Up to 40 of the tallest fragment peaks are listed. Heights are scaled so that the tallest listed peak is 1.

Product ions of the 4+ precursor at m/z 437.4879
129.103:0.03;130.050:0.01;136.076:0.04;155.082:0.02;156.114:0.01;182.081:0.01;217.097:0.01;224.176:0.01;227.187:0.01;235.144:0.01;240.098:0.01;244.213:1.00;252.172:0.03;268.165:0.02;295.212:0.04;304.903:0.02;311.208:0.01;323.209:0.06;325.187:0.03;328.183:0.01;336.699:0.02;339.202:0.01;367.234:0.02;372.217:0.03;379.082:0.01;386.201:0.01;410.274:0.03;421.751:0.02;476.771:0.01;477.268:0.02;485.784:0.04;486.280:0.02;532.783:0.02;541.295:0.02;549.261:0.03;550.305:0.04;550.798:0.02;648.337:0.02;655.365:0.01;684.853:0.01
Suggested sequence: KEQYVEQVAPPRRF, probability 99%
Formula: C79H123N23O22
Mass error: +0.7 ppm
Intensity explained: 17%
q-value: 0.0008
Source protein: Uncharacterized protein (HERILL_LOCUS5475, A0A7R8YSD0)
Protein's organism: Hermetia illucens
Neutral mass: 1745.922 Da
Peak assignments: 136.076 imm(Y), 328.183 y5-NH3²⁺, 336.699 y5²⁺, 372.217 y6²⁺, 386.201 b3, 421.751 y7²⁺, 477.268 y8-NH3²⁺, 485.784 y8²⁺, 541.295 y9-H2O²⁺, 549.261 b4, 550.305 y9²⁺, 648.337 b5, 655.365 y5-NH3

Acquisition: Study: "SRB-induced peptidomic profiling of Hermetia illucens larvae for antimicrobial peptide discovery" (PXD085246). Sample: Hermetia illucens. Sample conditions: material: whole larvae; time: fifth-instar larvae, 24 h after challenge; treatment: untreated control; extract: 8 M urea lysate, ultrafiltration filtrate (peptides). Peptides analyzed as is, no protease digest. These are HCD spectra acquired on Q Exactive HF-X.